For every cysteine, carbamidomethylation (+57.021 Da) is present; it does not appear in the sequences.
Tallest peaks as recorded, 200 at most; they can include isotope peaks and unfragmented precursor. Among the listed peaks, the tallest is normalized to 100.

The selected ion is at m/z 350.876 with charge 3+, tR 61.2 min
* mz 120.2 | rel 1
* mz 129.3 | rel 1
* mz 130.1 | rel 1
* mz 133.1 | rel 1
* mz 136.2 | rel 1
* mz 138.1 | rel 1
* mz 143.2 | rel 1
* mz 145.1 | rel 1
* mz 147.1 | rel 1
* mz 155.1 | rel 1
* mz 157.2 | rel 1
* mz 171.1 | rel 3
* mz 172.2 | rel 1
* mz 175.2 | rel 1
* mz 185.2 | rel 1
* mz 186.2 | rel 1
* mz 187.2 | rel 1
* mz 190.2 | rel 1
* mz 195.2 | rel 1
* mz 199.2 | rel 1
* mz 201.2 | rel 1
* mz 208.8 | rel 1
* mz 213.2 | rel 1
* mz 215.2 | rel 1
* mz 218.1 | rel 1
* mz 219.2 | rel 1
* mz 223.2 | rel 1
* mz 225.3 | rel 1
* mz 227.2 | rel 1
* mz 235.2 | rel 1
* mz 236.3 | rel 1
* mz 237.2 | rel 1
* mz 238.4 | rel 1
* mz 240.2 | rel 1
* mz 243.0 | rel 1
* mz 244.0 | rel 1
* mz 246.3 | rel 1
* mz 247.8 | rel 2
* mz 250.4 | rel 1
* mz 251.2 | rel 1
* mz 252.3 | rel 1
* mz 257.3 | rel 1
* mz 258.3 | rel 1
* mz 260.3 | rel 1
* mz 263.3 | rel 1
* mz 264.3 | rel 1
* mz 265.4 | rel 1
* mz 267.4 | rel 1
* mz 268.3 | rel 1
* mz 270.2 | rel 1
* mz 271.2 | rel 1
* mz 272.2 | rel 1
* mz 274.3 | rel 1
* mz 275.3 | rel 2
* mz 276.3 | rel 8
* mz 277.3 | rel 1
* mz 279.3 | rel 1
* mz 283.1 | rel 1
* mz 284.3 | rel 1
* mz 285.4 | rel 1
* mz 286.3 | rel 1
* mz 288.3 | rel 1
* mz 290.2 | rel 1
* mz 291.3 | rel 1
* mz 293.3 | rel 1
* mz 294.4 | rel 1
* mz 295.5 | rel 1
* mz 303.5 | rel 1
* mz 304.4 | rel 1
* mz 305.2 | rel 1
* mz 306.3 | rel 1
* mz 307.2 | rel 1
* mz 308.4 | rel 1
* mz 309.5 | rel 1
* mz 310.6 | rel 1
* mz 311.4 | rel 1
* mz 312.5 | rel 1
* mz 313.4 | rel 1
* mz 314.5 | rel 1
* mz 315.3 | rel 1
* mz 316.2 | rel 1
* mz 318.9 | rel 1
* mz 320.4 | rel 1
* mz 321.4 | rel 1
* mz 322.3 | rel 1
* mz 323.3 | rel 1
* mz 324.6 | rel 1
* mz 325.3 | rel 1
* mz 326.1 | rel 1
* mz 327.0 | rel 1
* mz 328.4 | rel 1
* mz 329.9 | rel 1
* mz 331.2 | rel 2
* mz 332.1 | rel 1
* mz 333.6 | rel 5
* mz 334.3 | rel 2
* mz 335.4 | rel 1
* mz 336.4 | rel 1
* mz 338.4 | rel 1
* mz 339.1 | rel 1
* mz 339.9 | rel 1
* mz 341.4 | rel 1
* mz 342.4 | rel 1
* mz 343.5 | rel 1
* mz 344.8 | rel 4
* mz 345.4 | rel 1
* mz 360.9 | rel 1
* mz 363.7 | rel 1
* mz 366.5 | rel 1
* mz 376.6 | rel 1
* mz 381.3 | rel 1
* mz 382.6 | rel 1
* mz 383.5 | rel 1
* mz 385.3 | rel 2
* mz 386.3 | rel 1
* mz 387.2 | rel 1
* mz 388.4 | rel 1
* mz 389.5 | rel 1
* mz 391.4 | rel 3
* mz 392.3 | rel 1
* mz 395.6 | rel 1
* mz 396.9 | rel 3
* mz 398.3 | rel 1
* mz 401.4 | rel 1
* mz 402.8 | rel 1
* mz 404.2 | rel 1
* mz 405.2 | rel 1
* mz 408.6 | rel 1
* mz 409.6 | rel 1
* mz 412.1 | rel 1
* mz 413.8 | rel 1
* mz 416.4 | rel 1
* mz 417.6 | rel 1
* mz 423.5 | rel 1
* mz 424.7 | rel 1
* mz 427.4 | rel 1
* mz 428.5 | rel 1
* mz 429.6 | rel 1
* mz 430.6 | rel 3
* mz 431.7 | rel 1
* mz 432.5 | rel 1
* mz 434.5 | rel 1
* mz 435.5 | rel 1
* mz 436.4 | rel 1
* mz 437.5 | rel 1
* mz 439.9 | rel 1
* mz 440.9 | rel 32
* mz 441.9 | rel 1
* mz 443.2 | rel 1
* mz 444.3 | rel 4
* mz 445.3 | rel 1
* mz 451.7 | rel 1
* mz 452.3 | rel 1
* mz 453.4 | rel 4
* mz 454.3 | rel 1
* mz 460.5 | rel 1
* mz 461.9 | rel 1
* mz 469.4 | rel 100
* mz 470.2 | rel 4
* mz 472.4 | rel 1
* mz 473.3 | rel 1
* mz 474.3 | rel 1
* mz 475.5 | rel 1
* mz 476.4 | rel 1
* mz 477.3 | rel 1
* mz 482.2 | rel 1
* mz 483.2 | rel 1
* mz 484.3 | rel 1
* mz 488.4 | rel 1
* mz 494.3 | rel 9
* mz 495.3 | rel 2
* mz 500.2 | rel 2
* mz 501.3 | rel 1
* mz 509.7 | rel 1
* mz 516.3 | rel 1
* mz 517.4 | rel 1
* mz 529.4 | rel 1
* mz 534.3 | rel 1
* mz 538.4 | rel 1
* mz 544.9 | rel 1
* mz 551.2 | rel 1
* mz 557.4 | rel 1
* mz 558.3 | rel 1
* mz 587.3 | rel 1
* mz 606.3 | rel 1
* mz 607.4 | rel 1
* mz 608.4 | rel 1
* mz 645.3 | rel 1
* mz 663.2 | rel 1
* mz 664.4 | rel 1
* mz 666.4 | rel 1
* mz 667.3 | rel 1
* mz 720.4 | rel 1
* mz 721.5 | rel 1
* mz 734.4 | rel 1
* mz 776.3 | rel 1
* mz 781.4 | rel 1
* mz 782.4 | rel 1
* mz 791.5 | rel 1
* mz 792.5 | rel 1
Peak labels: 494.3 y4, 247.8 y4++, 440.9 y7++, 469.4 y8++, 171.1 b2, 331.2 b3, 444.3 b4, 445.3 b4 isotope, 495.3 y4 isotope
Proposed sequence: LGCLLPHIK (prob. 99%)
Mods: only the fixed ones; Chemical formula: C48H83N13O11S; Monoisotopic mass: 1049.6056 Da; Bonds covered: 5 of 8; Neutral mass: 1049.606 Da; Order not shown by the fragments: P6-K9

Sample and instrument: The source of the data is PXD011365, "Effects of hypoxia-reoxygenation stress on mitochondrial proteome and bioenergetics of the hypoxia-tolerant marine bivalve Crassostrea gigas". The sample was sourced from Magallana gigas. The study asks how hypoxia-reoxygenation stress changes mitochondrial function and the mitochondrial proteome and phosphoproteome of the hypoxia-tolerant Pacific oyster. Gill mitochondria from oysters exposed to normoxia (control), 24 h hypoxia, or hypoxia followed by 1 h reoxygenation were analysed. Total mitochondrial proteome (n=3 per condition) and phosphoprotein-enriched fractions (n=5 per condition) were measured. Experimental condition: material: gill mitochondria; extract: phosphoprotein-enriched mitochondrial proteins. Protease used: trypsin. Precursors were fragmented using CID. Fragments were measured at unit resolution, so match them within 0.5 m/z.